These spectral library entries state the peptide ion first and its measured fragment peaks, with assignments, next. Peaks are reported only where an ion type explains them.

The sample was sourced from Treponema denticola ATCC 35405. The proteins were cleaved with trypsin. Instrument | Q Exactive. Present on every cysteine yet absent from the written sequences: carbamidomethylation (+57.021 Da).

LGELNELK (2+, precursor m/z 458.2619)
129.102(100) = y1-H2O
130.086(27) = y1-NH3
143.118(28) = a2
147.113(44) = y1
171.113(26) = b2
260.197(27) = y2
300.154(16) = b3
339.166(8) = int. ELN-H2O
357.176(32) = int. ELN
371.229(17) = y3-H2O
389.242(12) = y3
503.284(16) = y4
616.367(16) = y5
656.327(4) = b6
745.407(10) = y6
802.430(43) = y7
Confidence in the match: 99%

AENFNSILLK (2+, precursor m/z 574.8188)
120.081(52) = immonium F
129.102(50) = y1-H2O
130.086(35) = y1-NH3
147.113(56) = y1
173.092(100) = a2
173.128(13) = int. SI-CO
199.181(8) = int. IL-CO
201.087(47) = b2
201.123(15) = int. SI
202.082(10) = int. NS
226.082(9) = int. EN-H2O
227.175(10) = int. IL
234.124(23) = int. NF-CO
244.092(7) = int. EN
260.197(35) = y2
262.118(24) = int. NF
297.156(9) = int. NSI-H2O
314.208(11) = int. SIL
315.129(13) = b3
315.166(19) = int. NSI
373.281(36) = y3
428.251(9) = int. NSIL
463.192(11) = int. NFNS
486.365(9) = y4
687.440(20) = y6
834.509(10) = y7
948.555(12) = y8
Confidence in the match: 99%

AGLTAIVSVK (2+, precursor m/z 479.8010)
129.066(11) = b2
129.102(100) = y1-H2O
130.086(43) = y1-NH3
147.113(68) = y1
246.181(14) = y2
268.167(13) = int. LTA-H2O
286.176(18) = int. LTA
333.213(31) = y3
432.282(23) = y4
545.365(17) = y5
616.404(22) = y6
717.458(24) = y7
Confidence in the match: 99%

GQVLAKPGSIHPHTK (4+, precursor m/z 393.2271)
129.102(100) = y1-H2O
130.086(10) = y1-NH3
147.113(9) = y1
155.082(5) = int. PG
169.061(26) = b2-NH3
185.165(15) = int. VL-CO
186.087(30) = b2
200.139(17) = int. AK
207.124(4) = int. HP-CO
213.160(5) = int. VL
235.119(37) = int. HP
239.114(5) = int. HT
241.640(5) = y4²⁺
242.113(8) = int. PGS
248.160(11) = y2
336.164(4) = int. PHT
367.208(8) = y3-H2O
385.219(9) = y3
464.262(17) = y4-H2O
478.260(7) = y9-H2O²⁺
482.272(28) = y4
487.264(16) = y9²⁺
492.257(16) = int. PGSIH
601.323(6) = y5-H2O
634.366(8) = y12-H2O²⁺
876.466(6) = y8
973.523(13) = y9
Confidence in the match: 99%

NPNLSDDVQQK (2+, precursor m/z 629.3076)
129.102(54) = y1-H2O
130.086(23) = y1-NH3
147.113(35) = y1
184.108(24) = a2
194.092(13) = b2-H2O
195.076(64) = b2-NH3
200.139(21) = int. NL-CO
212.103(100) = b2
228.134(17) = int. NL
257.125(13) = int. QQ
257.161(27) = y2-H2O
258.144(48) = y2-NH3
275.171(28) = y2
309.119(40) = b3-NH3
318.093(31) = int. SDD
326.146(20) = b3
385.219(33) = y3-H2O
386.202(41) = y3-NH3
403.230(18) = y3
417.161(14) = int. SDDV
502.302(23) = y4
617.324(18) = y5
732.352(21) = y6
819.384(46) = y7
932.467(21) = y8
Confidence in the match: 99%

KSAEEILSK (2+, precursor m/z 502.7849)
129.102(100) = y1-H2O
130.086(26) = y1-NH3
147.113(35) = y1
198.123(6) = b2-H2O
199.108(5) = b2-NH3
216.134(11) = b2
234.145(28) = y2
288.119(7) = int. SAE
330.130(12) = int. AEE
347.229(16) = y3
372.177(6) = int. EEI
417.162(22) = int. SAEE
443.212(5) = int. AEEI
460.314(6) = y4
528.229(5) = b5-NH3
545.256(6) = b5
658.341(8) = b6
789.433(7) = y7
876.467(16) = y8
Confidence in the match: 99%